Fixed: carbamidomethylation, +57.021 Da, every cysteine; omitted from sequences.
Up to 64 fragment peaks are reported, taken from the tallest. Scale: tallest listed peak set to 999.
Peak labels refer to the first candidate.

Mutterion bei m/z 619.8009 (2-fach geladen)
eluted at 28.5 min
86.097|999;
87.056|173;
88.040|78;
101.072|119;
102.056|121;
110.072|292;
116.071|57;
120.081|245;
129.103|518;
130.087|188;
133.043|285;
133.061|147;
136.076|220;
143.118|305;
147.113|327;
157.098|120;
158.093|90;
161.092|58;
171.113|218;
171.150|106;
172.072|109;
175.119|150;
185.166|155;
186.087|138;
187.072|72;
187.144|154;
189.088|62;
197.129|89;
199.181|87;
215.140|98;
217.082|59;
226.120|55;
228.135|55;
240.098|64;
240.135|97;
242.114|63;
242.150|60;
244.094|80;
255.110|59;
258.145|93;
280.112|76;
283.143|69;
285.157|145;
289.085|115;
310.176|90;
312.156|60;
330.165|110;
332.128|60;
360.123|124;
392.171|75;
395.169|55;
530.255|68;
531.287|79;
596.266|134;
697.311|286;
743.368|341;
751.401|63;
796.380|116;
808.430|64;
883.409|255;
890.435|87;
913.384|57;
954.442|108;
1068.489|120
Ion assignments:
ion	m/z
y1 +R	175.12
y3 +GC	392.17
y5 +GF	596.27
y6 +T	697.31
y7 +V	796.38
y8 +S	883.41
y9 +A	954.44
y10 +N	1068.49
b2 +AV	171.11
b3 +N	285.16
y1-17	158.09
a2	143.12
internal ASV-18	240.14
internal ASV	258.15
Imm-N	87.06
Imm-F	120.08
Imm-C(cam)	133.04
Candidates: {"AVNASVTGFGCR": "99%"}
Molecular formula: C51H83N17O17S | Matched intensity: 31% | Bonds covered: 8 of 11 | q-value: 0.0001 | Measured neutral mass: 1237.587 Da

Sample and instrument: Digested with trypsin. Fragmentation: HCD.